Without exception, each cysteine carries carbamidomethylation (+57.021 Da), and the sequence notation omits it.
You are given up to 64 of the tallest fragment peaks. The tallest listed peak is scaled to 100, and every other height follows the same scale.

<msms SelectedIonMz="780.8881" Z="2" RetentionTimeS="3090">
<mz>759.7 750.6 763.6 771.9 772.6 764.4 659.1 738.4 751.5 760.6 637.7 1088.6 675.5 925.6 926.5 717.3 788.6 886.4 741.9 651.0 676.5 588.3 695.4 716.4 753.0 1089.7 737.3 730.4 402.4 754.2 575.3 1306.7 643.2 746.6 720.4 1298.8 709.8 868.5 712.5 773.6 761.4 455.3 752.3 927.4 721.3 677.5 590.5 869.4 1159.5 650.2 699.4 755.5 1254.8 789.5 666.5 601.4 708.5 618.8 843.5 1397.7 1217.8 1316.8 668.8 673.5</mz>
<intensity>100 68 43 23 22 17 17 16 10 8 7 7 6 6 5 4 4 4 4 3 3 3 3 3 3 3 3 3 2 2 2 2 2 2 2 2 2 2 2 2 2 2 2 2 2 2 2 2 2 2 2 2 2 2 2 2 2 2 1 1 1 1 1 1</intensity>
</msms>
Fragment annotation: 402.4 y4, 588.3 y6, 675.5 y7, 788.6 y8, 925.6 y9, 1088.6 y10, 659.1 y12²⁺, 716.4 y13²⁺, 886.4 b7, 771.9 precursor-H2O²⁺, 676.5 y7 isotope, 789.5 y8 isotope, 1089.7 y10 isotope
Candidate: EDGK(carb)YHLSGEGVVK
Match confidence: moderate
Could also be: (carb)-EDGKYHLSGEGVVK (very low)
The doubt is over which residue is modified.
From protein: Enolase (eno, P37869); Protein's organism: Bacillus subtilis; Precursor neutral mass: 1559.762 Da

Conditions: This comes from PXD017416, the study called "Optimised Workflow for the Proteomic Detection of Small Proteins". Biological source: Bacillus subtilis subsp. subtilis str. 168. Enzymatic digestion was performed using trypsin. Precursors were fragmented using CID. Low-resolution MS/MS; allow 0.5 m/z on fragment masses.